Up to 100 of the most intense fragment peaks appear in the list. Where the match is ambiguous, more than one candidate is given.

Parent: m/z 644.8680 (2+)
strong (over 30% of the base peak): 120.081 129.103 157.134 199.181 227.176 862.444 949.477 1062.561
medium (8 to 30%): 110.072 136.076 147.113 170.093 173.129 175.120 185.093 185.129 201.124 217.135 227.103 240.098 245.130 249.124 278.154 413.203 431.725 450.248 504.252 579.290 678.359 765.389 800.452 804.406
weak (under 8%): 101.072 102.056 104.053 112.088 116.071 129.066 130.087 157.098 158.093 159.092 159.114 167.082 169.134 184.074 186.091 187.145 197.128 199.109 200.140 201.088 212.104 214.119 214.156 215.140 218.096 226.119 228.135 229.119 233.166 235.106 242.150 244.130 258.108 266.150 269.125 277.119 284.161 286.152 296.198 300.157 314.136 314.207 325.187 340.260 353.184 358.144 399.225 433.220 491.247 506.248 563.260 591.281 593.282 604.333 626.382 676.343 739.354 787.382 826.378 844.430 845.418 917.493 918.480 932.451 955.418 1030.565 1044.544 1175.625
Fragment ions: immonium Q = 101.072 | immonium E = 102.056 | immonium R-17 = 112.088 | immonium F = 120.081 | int SP-28 = 157.098 | y1-17 = 158.093 | int SP-18 = 167.082 | int LS-28 = 173.129 | y1 = 175.120 | int SP = 185.093 | a2 = 199.181 | int LS = 201.124 | b2 = 227.176 | int VE = 229.119 | int EF-28 = 249.124 | int PSV-18 = 266.150 | int EF = 277.119 | int PSV = 284.161 | y2-17 = 286.152 | int LLS-18 = 296.198 | int LLS = 314.207 | b3 = 340.260 | int PSVE = 413.203 | y7^2 = 431.725 | y3-17 = 433.220 | y3 = 450.248 | y4 = 579.290 | y5 = 678.359 | y6 = 765.389 | y7-18 = 844.430 | y7-17 = 845.418 | y7 = 862.444 | y8-17 = 932.451 | y8 = 949.477 | y9-18 = 1044.544 | y9 = 1062.561
Suggested sequence: LLLSPSVEFQR
Certainty: high
Mods: none; Precursor mass error: +2.1 ppm; Share of listed intensity explained: 61%; Backbone bonds with an ion: 8 of 10; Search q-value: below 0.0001; From protein: ribonuclease Z (NCU00232, Q7RZX9); Position in protein: 686-696; Precursor neutral mass: 1287.721 Da; Order not shown by the fragments: F9-Q10

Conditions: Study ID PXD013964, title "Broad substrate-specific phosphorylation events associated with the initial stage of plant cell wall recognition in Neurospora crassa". Sample source (organism): Neurospora crassa. Sample details: strain: FGSC 2489; genotype: wild type; medium: Vogel's salts, pre-grown on 2% sucrose; treatment: D-xylose; dose: 2 mM; time: 2 minute. Digestion was done with trypsin. These spectra were measured on Q Exactive.